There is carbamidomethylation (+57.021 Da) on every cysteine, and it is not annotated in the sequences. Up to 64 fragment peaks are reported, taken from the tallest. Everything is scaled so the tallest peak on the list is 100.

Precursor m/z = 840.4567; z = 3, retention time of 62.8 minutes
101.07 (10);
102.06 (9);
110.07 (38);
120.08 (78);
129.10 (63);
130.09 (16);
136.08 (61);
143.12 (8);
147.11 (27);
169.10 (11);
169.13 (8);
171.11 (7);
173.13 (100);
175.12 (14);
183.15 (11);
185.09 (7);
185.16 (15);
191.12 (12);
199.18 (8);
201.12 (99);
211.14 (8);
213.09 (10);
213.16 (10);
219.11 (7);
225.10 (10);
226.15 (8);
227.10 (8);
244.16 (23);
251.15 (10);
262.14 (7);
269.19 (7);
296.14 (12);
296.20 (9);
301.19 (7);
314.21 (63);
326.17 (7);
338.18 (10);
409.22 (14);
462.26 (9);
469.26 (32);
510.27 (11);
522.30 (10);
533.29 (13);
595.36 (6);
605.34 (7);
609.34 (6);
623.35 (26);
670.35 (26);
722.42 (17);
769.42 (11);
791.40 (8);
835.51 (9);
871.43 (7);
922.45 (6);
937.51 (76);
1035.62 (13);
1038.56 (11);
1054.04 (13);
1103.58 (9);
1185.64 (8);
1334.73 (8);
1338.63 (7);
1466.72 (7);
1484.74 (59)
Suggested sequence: SLLVTLASHLPSDFTPAVHASLDK [0.99]
Error: +2.0 ppm; Share of listed intensity explained: 74%; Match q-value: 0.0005; Protein: Hemoglobin subunit alpha (HBA, P01966); Precursor neutral mass: 2518.348 Da; Specificity: one end was not made by the enzyme; Residues the ladder does not order: S1-L2, T5-L10, P11-D13, P16-A17, S21-L22
Fragment matches: 110.07 -> immonium H, 120.08 -> immonium F, 129.10 -> y1-H2O, 130.09 -> y1-NH3, 143.12 -> int AV-CO, 147.11 -> y1, 169.10 -> int PA, 171.11 -> int AV, 173.13 -> a2, 183.15 -> int LP-CO, 185.09 -> int PS, 185.16 -> int LV-CO, 201.12 -> b2, 211.14 -> int LP, 213.16 -> int LV, 225.10 -> int SH, 251.15 -> int HL, 262.14 -> y2, 296.14 -> int ASH, 296.20 -> b3-H2O, 314.21 -> b3, 338.18 -> int SHL, 409.22 -> int LASH, 462.26 -> y4, 469.26 -> y9++, 533.29 -> y5, 670.35 -> y6, 769.42 -> y7, 937.51 -> y9, 1035.62 -> b10, 1038.56 -> y10, 1054.04 -> y20++, 1103.58 -> y21++, 1185.64 -> y11, 1334.73 -> b13, 1466.72 -> y14-H2O, 1484.74 -> y14

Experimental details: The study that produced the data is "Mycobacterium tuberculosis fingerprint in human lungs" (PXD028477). Species in the dataset: Homo sapiens and Mycobacterium tuberculosis H37Rv. Experimental condition: material: exhaled breath condensate; extract: total protein, trypsin digest. Proteins were proteolysed with trypsin. Analysis was carried out on Q Exactive HF-X.